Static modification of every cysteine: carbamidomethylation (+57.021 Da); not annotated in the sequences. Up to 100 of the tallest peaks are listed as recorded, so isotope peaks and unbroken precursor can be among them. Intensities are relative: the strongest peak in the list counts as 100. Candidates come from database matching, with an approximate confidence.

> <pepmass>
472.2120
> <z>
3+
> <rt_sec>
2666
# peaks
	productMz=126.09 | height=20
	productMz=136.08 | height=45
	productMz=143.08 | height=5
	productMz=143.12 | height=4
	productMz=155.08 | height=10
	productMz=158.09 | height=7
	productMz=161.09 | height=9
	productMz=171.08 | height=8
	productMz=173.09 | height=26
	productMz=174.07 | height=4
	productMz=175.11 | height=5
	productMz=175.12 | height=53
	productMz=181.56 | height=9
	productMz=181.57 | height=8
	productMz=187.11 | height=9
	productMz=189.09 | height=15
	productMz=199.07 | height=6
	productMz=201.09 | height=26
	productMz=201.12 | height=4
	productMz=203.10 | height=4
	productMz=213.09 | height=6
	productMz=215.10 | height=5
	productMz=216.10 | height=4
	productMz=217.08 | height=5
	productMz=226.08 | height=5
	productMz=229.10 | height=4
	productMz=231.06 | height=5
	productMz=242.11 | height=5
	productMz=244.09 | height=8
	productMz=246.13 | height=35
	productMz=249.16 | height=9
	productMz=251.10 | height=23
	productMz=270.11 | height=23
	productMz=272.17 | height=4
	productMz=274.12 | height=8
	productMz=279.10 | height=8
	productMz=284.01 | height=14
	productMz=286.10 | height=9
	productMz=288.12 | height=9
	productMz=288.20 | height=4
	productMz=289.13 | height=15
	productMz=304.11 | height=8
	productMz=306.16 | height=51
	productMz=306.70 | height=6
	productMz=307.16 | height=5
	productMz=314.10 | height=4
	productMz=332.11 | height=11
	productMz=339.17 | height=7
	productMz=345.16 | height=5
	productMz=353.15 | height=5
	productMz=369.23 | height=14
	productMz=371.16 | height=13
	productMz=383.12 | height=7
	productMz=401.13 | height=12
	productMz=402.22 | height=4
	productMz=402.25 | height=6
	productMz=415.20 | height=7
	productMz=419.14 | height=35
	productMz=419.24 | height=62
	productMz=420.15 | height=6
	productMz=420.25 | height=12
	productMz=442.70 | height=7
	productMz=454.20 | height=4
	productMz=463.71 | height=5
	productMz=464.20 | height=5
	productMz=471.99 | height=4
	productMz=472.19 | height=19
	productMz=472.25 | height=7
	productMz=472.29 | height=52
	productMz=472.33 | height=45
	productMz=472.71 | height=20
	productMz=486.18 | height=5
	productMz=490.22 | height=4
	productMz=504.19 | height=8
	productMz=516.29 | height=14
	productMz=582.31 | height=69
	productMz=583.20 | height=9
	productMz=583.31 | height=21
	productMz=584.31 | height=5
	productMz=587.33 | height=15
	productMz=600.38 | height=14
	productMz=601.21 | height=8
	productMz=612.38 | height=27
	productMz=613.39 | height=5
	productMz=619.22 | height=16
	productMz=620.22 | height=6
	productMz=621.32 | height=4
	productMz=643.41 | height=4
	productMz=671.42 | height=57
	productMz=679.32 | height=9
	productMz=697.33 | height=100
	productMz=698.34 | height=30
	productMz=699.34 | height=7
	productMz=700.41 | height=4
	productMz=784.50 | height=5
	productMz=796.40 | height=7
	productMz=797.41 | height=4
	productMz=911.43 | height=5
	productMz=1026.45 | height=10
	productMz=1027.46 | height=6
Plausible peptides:
1) AESTDDVDYIMR [0.99]
PTMs: none; Mass error: +4.2 ppm; Taxon: Saccharomyces cerevisiae; Observed mass: 1413.614 Da; Order not fixed by the main ion series: A1-E2
Marked peaks:
697.33  y5
582.31  y4
419.24  y3
175.12  y1
306.16  y2
136.08  Imm-Y
419.14  internal-STDD
698.34  y5 isotope
201.09  b2
173.09  a2
270.11  b3-H2O
251.10  internal-DY-CO
583.31  y4 isotope
619.22  b6
189.09  internal-ST
289.13  y2-NH3
371.16  b4-H2O
420.25  y3 isotope
332.11  internal-TDD
1026.45  y8
161.09  internal-ST-CO
187.11  internal-DV-CO
288.12  b3
679.32  y5-H2O
286.10  internal-STD-H2O
601.21  b6-H2O
171.08  internal-ST-H2O
504.19  b5
304.11  internal-STD
279.10  internal-DY
158.09  y1-NH3
699.34  y5 2nd isotope
796.40  y6
620.22  b6 isotope
1027.46  y8 isotope
199.07  internal-ES-H2O
420.15  internal-STDD isotope
911.43  y7
215.10  internal-DV
307.16  y2 isotope
486.18  b5-H2O
584.31  y4 2nd isotope
217.08  internal-ES
231.06  internal-DD
402.22  y3-NH3
797.41  y6 isotope
314.10  internal-TDD-H2O

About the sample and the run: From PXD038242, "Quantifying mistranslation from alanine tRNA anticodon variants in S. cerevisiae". Sample from Saccharomyces cerevisiae. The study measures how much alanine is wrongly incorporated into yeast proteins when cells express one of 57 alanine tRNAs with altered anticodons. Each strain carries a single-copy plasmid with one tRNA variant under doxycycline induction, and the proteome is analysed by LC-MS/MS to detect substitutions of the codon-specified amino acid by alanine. enzyme=trypsin. These are HCD spectra acquired on Orbitrap Eclipse.